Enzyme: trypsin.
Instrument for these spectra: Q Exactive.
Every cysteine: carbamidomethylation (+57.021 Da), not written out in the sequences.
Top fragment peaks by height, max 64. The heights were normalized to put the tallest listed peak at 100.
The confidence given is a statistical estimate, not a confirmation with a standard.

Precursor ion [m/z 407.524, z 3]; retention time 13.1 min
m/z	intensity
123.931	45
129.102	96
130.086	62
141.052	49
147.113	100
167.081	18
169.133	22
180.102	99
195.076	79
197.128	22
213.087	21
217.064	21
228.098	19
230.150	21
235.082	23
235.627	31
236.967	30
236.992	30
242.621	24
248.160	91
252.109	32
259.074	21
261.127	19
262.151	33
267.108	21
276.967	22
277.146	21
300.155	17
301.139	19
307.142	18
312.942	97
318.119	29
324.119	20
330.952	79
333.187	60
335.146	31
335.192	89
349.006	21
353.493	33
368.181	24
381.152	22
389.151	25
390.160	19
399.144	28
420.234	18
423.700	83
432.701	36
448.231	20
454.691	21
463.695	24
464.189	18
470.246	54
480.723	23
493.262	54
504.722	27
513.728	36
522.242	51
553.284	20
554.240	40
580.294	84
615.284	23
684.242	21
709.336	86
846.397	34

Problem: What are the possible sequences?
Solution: LM(ox)NHESSASTK
Match probability: 99%

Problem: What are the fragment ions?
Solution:
147.113 → y1
248.160 → y2
335.192 → y3
493.262 → y5
580.294 → y6
709.336 → y7
846.397 → y8
423.700 → y8^2
480.723 → y9^2
554.240 → y10^2
261.127 → b2
129.102 → y1-H2O
130.086 → y1-NH3
230.150 → y2-H2O
522.242 → y10-CH4SO^2
197.128 → b2-CH4SO
448.231 → b4-CH4SO
381.152 → internal NHE
399.144 → internal M(ox)NH